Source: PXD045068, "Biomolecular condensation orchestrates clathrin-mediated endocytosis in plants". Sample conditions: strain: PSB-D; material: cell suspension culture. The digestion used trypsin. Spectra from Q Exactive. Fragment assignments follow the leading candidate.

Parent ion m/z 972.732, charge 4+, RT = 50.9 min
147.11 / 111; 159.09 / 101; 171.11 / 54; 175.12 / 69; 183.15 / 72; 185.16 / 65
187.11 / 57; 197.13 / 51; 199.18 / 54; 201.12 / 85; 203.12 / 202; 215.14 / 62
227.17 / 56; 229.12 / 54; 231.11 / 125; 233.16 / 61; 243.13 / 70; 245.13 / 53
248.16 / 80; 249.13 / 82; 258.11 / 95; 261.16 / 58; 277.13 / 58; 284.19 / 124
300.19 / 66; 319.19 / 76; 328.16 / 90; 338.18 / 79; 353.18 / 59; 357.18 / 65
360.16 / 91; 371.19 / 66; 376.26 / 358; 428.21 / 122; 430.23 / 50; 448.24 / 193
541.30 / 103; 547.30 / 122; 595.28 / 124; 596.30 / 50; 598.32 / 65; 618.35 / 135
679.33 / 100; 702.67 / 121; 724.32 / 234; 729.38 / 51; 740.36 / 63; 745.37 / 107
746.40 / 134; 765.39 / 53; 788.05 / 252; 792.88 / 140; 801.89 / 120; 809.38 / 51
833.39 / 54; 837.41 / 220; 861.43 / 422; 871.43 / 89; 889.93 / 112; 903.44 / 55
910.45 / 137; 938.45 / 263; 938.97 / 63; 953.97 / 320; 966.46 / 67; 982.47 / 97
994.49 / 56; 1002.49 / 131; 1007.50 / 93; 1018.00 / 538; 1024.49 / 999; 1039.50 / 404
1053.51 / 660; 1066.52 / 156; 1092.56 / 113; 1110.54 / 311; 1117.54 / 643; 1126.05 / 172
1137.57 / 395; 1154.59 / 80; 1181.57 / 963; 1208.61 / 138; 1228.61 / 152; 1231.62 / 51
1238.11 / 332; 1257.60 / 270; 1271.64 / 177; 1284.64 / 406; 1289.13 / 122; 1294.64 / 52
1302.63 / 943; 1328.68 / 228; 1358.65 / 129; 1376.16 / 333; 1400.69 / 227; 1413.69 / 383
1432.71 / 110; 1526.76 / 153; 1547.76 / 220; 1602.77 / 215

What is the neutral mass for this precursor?
First m/z − 1.00728, then × 4: 3886.899 Da.

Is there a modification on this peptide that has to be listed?
No, none to report.

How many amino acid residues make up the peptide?
34 residues in total.

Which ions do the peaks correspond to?
147.11: y1; 248.16: y2; 319.19: y3; 448.24: y4; 547.30: y5; 618.35: y6; 746.40: y7; 861.43: y8; 1024.49: y9; 1137.57: y10; 1284.64: y11; 1413.69: y12; 1526.76: y13; 231.11: b2; 360.16: b3; 833.39: b15 2+; 889.93: b16 2+; 953.97: b17 2+; 1018.00: b18 2+; 1053.51: b19 2+; 702.67: b19 3+; 1117.54: b20 2+; 745.37: b20 3+; 1181.57: b21 2+; 788.05: b21 3+; 1238.11: b22 2+; 1302.63: b23 2+; 1376.16: b24 2+; 1432.71: b25 2+; 430.23: y4-H2O; 729.38: y7-NH3; 1271.64: y22-H2O 2+; 203.12: a2; 171.11: internal AV; 201.12: internal VE-CO; 215.14: internal IE-CO; 229.12: internal VE; 233.16: internal FL-CO; 243.13: internal IE; 261.16: internal FL; 328.16: internal QQA; 338.18: internal THV; 353.18: internal QIE-H2O; 371.19: internal QIE; 428.21: internal QAVE

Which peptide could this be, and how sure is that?
MVEMSALNHLMATHVLQQAQQIEFLYDQAVEATK
Conf.: very strong, 99%
Other candidates: nothing close

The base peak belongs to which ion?
The m/z 1024.49 peak is y9, meaning the last 9 residues (YDQAVEATK), charge 1+.